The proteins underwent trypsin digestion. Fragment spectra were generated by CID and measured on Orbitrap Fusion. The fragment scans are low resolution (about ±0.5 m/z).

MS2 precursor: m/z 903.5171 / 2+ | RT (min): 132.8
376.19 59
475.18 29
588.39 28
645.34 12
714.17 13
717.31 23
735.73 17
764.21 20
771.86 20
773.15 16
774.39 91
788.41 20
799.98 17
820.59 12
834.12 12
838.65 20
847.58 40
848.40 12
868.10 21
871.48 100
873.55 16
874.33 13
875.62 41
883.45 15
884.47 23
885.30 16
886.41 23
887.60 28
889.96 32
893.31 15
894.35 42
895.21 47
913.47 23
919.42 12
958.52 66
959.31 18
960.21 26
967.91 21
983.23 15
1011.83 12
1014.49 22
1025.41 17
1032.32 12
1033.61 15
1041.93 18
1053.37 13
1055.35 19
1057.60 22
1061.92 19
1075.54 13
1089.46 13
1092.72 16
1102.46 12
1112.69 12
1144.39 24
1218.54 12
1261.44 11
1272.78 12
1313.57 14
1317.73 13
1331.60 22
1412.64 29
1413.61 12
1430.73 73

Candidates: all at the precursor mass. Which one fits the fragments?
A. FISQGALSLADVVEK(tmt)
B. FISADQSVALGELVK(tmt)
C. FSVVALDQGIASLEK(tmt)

The peptide is FISADQSVALGELVK(tmt) (B).

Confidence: 0.99
Annotation:
| m/z | ion |
|---|---|
| 774.39 | y5 |
| 1430.73 | b14 |
| 958.52 | y7 |
| 376.19 | y1 |
| 894.35 | prec-H2O²⁺ |
| 1412.64 | b14-H2O |
| 475.18 | y2 |
| 588.39 | y3 |
| 887.60 | y6 |
| 717.31 | y4 |
| 1331.60 | b13 |
| 1057.60 | y8 |
| 1014.49 | b10-H2O |
| 1313.57 | b13-H2O |
| 1089.46 | b11 |
| 1218.54 | b12 |
| 1032.32 | b10 |
| 1272.78 | y10 |
| 919.42 | b9 |